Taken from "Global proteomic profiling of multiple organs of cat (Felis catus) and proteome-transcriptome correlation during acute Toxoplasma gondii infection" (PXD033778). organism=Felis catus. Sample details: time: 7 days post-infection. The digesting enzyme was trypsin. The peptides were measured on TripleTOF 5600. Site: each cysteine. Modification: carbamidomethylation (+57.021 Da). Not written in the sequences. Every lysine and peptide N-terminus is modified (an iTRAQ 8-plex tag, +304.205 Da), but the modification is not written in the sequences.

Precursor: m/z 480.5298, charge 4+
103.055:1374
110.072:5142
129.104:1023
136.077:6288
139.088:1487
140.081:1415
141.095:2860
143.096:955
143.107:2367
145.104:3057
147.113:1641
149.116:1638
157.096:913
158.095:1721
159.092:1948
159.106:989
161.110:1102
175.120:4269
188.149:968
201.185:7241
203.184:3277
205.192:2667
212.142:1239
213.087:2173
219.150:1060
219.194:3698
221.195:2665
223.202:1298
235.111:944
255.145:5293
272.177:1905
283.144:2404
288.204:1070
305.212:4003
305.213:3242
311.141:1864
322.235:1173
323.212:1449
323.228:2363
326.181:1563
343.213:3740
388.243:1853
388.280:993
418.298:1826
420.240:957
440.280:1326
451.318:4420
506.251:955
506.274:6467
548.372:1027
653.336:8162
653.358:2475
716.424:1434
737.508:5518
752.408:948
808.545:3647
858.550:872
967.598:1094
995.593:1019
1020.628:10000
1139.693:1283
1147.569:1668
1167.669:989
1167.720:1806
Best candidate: KAPDFVFYAPR [0.99]
Formula: C78[13C]14H139N21[15N]2O21 | Theoretical neutral mass: 1918.0926 Da | Matched intensity: 40% | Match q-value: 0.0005 | Precursor neutral mass: 1918.090 Da | Order not fixed by the main ion series: P3-D4, A9-P10
Labelled peaks: 136.077: imm(Y), 158.095: y1-NH3, 175.120: y1, 255.145: y2-NH3, 305.212: tag ion, 326.181: y3-NH3, 343.213: y3, 506.274: y4, 653.336: y5, 737.508: b1, 752.408: y6, 808.545: b2, 1020.628: b4, 1167.720: b5